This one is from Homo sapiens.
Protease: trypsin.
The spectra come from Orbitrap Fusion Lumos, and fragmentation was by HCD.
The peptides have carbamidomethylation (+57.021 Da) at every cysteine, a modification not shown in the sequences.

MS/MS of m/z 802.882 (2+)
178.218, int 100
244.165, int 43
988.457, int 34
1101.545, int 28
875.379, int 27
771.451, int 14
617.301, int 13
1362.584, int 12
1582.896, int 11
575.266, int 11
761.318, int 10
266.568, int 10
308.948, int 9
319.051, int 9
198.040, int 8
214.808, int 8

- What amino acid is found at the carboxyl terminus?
  Lysine (K)

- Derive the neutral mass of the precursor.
  That works out to 1603.749 Da: (m/z − 1.00728) × 2.

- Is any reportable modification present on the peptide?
  Yes, specifically a diglycine remnant of ubiquitin on K3.

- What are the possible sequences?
  1. CTK[GG]IINADSEDPK | very strong

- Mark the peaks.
  y2 at 244.165 | y5 at 575.266 | b4 at 617.301 | y7 at 761.318 | y8 at 875.379 | y9 at 988.457 | y10 at 1101.545

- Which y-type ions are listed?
  y2, y5, y7, y8, y9 and y10.

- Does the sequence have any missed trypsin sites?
  No, none.